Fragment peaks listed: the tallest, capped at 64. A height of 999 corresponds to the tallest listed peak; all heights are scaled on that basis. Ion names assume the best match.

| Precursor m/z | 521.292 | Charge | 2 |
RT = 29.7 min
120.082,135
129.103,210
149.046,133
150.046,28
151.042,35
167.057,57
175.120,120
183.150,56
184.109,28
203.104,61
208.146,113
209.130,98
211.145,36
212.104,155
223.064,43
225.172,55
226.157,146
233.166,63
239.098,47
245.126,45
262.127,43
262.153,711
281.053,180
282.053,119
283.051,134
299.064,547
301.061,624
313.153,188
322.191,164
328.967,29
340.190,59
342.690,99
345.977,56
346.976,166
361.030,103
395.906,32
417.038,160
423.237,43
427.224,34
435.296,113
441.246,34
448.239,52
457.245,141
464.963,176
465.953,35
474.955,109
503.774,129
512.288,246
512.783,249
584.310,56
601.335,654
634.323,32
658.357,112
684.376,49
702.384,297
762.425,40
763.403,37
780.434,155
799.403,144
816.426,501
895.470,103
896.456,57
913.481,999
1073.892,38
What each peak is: [(175.120, "y1"), (262.153, "y2"), (601.335, "y5"), (702.384, "y6"), (816.426, "y7"), (913.481, "y8"), (457.245, "y8 2+"), (226.157, "b2"), (441.246, "b4"), (780.434, "b7"), (245.126, "y2-NH3"), (584.310, "y5-NH3"), (684.376, "y6-H2O"), (342.690, "y6-H2O 2+"), (799.403, "y7-NH3"), (895.470, "y8-H2O"), (896.456, "y8-NH3"), (448.239, "y8-H2O 2+"), (208.146, "b2-H2O"), (209.130, "b2-NH3"), (322.191, "b3-H2O"), (423.237, "b4-H2O"), (762.425, "b7-H2O"), (763.403, "b7-NH3"), (512.288, "prec-H2O 2+"), (512.783, "prec-NH3 2+"), (183.150, "internal PL-CO"), (184.109, "internal PN-CO"), (211.145, "internal PL"), (212.104, "internal PN"), (313.153, "internal PNT"), (340.190, "internal PLE"), (427.224, "internal PLES")]
Sequence: KPNTPLESR
Probability correct: 99%
PTMs: none; Chemical formula: C44H76N14O15; Explained intensity: 61%; Cleavages seen: 6 of 8; Protein match: ELMO domain-containing protein 1 (ELMOD1, Q8N336); Location: 146-154; Neutral mass: 1040.569 Da

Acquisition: The sample was sourced from Homo sapiens. Dissociation method: HCD.